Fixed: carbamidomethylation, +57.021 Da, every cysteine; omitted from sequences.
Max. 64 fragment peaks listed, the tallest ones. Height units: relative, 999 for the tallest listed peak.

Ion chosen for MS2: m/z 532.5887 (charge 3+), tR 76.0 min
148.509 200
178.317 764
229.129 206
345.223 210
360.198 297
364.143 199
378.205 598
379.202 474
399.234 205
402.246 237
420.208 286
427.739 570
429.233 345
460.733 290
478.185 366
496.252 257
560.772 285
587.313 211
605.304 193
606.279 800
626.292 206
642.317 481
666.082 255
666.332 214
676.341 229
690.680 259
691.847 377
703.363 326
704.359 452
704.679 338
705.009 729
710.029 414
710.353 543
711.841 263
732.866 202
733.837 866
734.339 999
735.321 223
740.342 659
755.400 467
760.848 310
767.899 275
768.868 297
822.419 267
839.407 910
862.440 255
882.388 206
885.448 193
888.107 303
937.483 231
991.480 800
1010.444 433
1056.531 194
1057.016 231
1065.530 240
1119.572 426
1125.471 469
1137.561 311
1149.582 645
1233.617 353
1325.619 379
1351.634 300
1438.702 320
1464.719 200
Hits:
  WCNKEFQDLIDK 99%
Modified residues: only the fixed ones
Elemental formula: C71H106N18O22S
Error: -0.4 ppm
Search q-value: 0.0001
Observed mass: 1594.744 Da
Assignments: 734.339 = c11^2 M+1; 733.837 = c11^2; 606.279 = c4; 991.480 = z8; 379.202 = y9^3; 1125.471 = c8; 1010.444 = c7; 1119.572 = z9; 478.185 = c3; 1233.617 = z10; 1351.634 = c10; 862.440 = z7; 735.321 = c5; 587.313 = z5; 882.388 = c6; 364.143 = c2

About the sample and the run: Sample conditions: organism: Homo sapiens; method: Orbitrap Fusion Lumos, trypsin digest, EThcD. Protein cleavage by trypsin. Fragmentation | EThcD.